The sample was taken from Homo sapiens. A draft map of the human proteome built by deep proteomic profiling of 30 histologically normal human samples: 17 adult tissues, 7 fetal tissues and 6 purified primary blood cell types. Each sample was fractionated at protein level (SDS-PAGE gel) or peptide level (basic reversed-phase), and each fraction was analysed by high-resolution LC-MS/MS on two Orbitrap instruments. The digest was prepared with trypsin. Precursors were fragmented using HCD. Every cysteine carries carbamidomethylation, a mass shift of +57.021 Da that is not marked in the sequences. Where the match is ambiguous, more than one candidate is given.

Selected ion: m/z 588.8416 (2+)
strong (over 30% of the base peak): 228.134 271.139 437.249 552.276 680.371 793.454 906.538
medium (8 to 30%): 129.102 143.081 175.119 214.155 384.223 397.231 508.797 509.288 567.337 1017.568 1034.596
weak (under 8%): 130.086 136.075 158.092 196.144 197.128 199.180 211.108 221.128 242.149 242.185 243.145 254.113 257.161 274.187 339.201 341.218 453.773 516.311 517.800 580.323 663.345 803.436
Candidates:
1) (+43.01)-VQILKDYVR, probability 0.99
Modifications: carbamylation on the N-terminus
Molecular formula: C53H89N15O15
Precursor error: +2.0 ppm
Protein match: ATP-citrate synthase (ACLY, P53396)
Residues: 987-995
Organism: Homo sapiens
Labelled peaks: 793.454 y6 | 906.538 y7 | 680.371 y5 | 271.139 b2 | 437.249 y3 | 552.276 y4 | 509.288 y8-NH3²⁺ | 175.119 y1 | 508.797 y8-H2O²⁺ | 1034.596 y8 | 143.081 b1 | 384.223 b3 | 214.155 internal-QI-CO | 1017.568 y8-NH3 | 397.231 y6²⁺ | 254.113 b2-NH3 | 580.323 p-NH3²⁺ | 453.773 y7²⁺ | 242.149 internal-QI | 136.075 immonium Y | 242.185 internal-LK | 517.800 y8²⁺ | 274.187 y2 | 243.145 a2 | 158.092 y1-NH3 | 663.345 y5-NH3 | 257.161 y2-NH3